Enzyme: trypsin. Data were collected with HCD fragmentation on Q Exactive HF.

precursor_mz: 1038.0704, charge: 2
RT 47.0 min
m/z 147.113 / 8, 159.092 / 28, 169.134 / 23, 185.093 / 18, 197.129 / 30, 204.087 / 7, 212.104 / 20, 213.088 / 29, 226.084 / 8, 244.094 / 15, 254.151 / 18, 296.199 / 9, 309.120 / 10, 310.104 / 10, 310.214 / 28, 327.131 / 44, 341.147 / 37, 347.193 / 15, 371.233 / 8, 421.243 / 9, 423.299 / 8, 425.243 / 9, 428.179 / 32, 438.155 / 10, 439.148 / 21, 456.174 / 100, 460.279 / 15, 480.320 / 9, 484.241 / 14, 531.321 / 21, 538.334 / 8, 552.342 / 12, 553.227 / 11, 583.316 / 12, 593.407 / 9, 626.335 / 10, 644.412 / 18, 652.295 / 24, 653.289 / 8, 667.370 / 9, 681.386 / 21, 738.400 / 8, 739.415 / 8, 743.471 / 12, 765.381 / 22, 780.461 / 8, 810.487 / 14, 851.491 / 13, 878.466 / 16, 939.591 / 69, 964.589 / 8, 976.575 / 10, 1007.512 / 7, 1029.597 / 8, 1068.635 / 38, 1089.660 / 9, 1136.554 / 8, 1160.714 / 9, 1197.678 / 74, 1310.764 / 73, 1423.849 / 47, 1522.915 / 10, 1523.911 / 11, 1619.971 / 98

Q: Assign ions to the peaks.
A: {"y1": 147.113, "y3": 347.193, "y4": 460.279, "y5": 531.321, "y7": 743.471, "y9": 939.591, "y10": 1068.635, "y11": 1197.678, "y12": 1310.764, "y13": 1423.849, "y14": 1522.915, "y15": 1619.971, "y15²⁺": 810.487, "b2": 213.088, "b3": 327.131, "b4": 456.174, "b5": 553.227, "b6": 652.295, "b7": 765.381, "b8": 878.466, "b9": 1007.512, "b10": 1136.554, "b3-H2O": 309.120, "b3-NH3": 310.104, "b4-NH3": 439.148, "a2": 185.093, "a4": 428.179, "internal-PV-CO": 169.134, "internal-PV": 197.129, "internal-PN": 212.104, "internal-NE-H2O": 226.084, "internal-NE": 244.094, "internal-PVV": 296.199, "internal-PVL": 310.214, "internal-PNE": 341.147, "internal-PVLL": 423.299, "internal-EPVV": 425.243, "internal-PVVLA": 480.320, "internal-PVLLE": 552.342, "internal-PVVLAL": 593.407, "internal-PVLLEE": 681.386, "y14 isotope": 1523.911}

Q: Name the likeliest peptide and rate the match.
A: DPNEPVLLEEPVVLALAEK
Posterior probability: 0.99